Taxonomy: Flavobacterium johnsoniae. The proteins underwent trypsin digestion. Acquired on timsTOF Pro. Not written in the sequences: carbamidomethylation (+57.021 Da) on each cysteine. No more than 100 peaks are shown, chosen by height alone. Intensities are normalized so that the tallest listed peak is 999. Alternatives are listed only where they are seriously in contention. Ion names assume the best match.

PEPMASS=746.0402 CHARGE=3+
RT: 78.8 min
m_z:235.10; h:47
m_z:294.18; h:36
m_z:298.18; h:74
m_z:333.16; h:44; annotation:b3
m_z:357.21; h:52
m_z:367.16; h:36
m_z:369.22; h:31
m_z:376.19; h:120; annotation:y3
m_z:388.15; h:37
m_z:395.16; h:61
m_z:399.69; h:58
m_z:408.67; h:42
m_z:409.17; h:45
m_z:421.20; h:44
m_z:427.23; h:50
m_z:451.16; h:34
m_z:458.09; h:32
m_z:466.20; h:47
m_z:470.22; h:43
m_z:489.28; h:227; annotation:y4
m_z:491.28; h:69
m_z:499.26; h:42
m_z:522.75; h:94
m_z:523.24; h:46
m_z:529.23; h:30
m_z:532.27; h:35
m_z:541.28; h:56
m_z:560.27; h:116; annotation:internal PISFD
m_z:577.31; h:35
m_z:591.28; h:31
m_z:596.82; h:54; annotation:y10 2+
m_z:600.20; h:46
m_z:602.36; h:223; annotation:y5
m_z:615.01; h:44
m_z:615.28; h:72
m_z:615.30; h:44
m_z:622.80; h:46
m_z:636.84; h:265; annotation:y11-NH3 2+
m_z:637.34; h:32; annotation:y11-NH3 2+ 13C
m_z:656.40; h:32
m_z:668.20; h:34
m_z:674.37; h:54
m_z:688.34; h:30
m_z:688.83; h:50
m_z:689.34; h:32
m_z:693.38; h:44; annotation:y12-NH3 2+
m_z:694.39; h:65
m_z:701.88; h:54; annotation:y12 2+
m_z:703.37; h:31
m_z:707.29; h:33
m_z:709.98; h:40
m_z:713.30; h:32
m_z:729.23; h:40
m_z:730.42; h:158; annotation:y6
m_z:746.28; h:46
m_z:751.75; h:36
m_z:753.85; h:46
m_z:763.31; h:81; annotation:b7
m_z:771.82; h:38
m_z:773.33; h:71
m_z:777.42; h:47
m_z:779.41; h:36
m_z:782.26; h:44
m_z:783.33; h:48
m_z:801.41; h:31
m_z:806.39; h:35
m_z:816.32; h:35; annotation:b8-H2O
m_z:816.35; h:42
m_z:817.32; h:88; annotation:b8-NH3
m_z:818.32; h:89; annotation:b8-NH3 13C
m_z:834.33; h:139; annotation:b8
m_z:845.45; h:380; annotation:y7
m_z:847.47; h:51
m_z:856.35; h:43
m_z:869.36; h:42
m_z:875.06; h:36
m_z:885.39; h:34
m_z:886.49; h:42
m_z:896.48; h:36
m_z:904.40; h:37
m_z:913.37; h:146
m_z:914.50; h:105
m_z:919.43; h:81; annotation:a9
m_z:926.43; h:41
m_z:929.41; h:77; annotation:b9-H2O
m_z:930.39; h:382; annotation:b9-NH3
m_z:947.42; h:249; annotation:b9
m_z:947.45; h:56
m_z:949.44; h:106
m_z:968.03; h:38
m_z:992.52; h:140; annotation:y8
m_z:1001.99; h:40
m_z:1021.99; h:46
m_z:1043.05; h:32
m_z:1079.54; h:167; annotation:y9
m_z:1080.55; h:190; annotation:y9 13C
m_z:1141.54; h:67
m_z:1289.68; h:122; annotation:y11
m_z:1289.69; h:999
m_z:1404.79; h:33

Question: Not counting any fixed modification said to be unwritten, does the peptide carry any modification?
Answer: None to report.

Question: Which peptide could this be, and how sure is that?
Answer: AFNDNNSALPISFDQILNSR
Conf.: 0.99

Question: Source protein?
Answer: GldN (gldN, Q5EGM2), residues 260 to 279 (other genes whose proteins hold it: 1).

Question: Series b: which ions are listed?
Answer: b3, b7, b8 and b9.

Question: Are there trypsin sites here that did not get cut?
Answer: There are none.

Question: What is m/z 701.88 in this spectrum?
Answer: m/z 701.88 is due to y12 2+, that is, the last 12 residues (LPISFDQILNSR), charge 2+.